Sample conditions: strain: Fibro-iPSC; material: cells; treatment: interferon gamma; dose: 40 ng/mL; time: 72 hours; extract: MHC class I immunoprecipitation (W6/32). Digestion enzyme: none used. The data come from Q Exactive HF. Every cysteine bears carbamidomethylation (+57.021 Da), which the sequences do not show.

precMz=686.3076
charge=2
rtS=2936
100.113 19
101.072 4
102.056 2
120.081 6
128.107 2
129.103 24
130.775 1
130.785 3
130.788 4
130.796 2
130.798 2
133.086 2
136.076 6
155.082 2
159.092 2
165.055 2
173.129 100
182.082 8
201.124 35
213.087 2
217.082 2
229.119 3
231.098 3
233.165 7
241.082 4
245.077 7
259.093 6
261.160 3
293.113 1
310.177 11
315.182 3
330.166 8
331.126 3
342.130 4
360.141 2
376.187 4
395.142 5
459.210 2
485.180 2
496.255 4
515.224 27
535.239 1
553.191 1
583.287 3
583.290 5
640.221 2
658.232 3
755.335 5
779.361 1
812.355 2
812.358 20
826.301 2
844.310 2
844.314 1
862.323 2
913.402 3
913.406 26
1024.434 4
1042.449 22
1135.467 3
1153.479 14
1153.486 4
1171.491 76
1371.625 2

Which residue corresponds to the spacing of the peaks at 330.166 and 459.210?
Taking the difference yields 129.044, in agreement with glutamate (E), residue mass 129.043.

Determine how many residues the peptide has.
It contains 12 residues.

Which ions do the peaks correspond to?
182.082: y1, 310.177: y2, 496.255: y3, 583.287: y4, 755.335: y6, 812.358: y7, 913.406: y8, 1042.449: y9, 1171.491: y10, 201.124: b2, 330.166: b3, 459.210: b4, 1024.434: y9-H2O, 1153.479: y10-H2O, 173.129: a2, 213.087: internal ET-H2O, 229.119: internal VE, 231.098: internal ET, 241.082: internal EE-H2O, 259.093: internal EE, 315.182: internal WK, 331.126: internal TGGD, 342.130: internal EET-H2O, 360.141: internal EET, 102.056: immonium E, 136.076: immonium Y, 159.092: immonium W

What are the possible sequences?
TVEETGGDSWKY (very high)